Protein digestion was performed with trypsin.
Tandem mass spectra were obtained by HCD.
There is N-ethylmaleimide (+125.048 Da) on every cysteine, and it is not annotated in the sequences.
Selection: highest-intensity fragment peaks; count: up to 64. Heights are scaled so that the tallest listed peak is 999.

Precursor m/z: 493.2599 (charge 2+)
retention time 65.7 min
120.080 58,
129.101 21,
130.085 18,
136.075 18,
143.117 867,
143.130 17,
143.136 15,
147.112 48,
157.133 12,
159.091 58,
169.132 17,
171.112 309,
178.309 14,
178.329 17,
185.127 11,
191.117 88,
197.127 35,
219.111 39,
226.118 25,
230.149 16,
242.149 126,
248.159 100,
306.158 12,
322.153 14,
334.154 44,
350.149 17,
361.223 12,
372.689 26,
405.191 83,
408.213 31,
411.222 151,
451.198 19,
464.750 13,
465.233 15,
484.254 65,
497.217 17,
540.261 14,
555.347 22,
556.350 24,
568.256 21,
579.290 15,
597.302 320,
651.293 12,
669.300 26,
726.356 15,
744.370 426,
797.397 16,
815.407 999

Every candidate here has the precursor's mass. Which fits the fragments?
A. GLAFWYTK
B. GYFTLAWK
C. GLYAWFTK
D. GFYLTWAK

A - GLAFWYTK. Matched b and y ion counts: 10 for A, 2 for B, 6 for C and 2 for D.

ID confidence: 99%
Explained peaks:
147.112: y1
248.159: y2
411.222: y3
597.302: y4
744.370: y5
372.689: y5^2+
815.407: y6
464.750: y7^2+
171.112: b2
242.149: b3
129.101: y1-H2O
130.085: y1-NH3
230.149: y2-H2O
579.290: y4-H2O
726.356: y5-H2O
797.397: y6-H2O
143.117: a2
484.254: p-H2O^2+
157.133: internal LA-CO
185.127: internal LA
191.117: internal AF-CO
219.111: internal AF
306.158: internal FW-CO
322.153: internal WY-CO
334.154: internal FW
350.149: internal WY
405.191: internal AFW
451.198: internal WYT
497.217: internal FWY
568.256: internal AFWY
120.080: imm F
136.075: imm Y
159.091: imm W